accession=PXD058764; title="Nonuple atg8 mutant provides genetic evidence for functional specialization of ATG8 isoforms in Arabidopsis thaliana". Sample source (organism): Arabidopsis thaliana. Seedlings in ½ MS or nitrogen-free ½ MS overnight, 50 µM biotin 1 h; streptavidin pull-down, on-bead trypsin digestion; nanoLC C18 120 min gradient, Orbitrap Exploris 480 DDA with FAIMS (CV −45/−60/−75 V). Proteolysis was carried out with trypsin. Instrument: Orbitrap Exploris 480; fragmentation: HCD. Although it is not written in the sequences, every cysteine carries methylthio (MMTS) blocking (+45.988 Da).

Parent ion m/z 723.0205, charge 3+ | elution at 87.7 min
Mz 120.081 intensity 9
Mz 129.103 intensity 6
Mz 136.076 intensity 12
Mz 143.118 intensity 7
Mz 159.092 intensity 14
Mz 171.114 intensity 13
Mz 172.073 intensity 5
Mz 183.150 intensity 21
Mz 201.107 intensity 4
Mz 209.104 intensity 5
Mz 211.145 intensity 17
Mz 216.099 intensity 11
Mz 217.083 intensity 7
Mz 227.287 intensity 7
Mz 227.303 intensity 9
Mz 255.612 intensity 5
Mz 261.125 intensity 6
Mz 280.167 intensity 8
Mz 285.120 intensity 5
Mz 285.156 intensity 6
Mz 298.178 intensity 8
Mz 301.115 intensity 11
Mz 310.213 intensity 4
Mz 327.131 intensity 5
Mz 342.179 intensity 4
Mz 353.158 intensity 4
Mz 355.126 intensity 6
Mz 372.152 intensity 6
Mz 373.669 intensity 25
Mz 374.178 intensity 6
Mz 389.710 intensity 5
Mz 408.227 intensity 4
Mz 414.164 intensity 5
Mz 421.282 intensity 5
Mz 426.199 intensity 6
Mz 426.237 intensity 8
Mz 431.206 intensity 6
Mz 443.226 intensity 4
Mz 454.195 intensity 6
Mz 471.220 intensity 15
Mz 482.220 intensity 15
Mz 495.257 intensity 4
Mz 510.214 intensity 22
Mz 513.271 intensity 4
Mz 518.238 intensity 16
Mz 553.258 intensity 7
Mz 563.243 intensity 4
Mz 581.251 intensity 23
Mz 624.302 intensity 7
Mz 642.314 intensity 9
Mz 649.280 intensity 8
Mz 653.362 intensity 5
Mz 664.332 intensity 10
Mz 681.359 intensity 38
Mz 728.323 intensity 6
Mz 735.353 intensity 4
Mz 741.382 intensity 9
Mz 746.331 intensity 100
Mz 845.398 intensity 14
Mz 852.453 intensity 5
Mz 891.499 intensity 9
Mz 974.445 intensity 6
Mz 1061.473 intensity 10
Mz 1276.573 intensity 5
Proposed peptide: VANGEPLPLSQSEVPMSGHAF - 99%
PTMs: none
Chemical formula: C95H147N25O31S
Calculated monoisotopic mass: 2166.0416 Da
Precursor mass error: -0.9 ppm
Explained intensity: 75%
Backbone bonds with an ion: 13 of 20
Observed mass: 2166.040 Da
Cleavage: one end was not made by the enzyme
Order taken from the database: V1-A2, P6-L7, P8-L9, S10-Q11, G18-F21
Identified fragments: {"431.206": "y4", "518.238": "y5", "649.280": "y6", "746.331": "y7", "373.669": "y7²⁺", "845.398": "y8", "974.445": "y9", "1061.473": "y10", "1276.573": "y12", "171.114": "b2", "285.156": "b3", "342.179": "b4", "471.220": "b5", "681.359": "b7", "891.499": "b9", "728.323": "y7-H2O", "454.195": "b5-NH3", "664.332": "b7-NH3", "143.118": "a2", "443.226": "a5", "653.362": "a7", "172.073": "internal NG", "183.150": "internal PL-CO", "209.104": "internal HA", "211.145": "internal PL", "216.099": "internal SQ", "217.083": "internal SE", "280.167": "internal PLS-H2O", "298.178": "internal PLS", "301.115": "internal NGE", "353.158": "internal SGHA", "372.152": "internal ANGE", "421.282": "internal PLPL", "426.237": "internal PLSQ", "510.214": "internal PMSGH", "513.271": "internal PLSQS", "581.251": "internal PMSGHA", "642.314": "internal PLSQSE", "120.081": "imm. F"}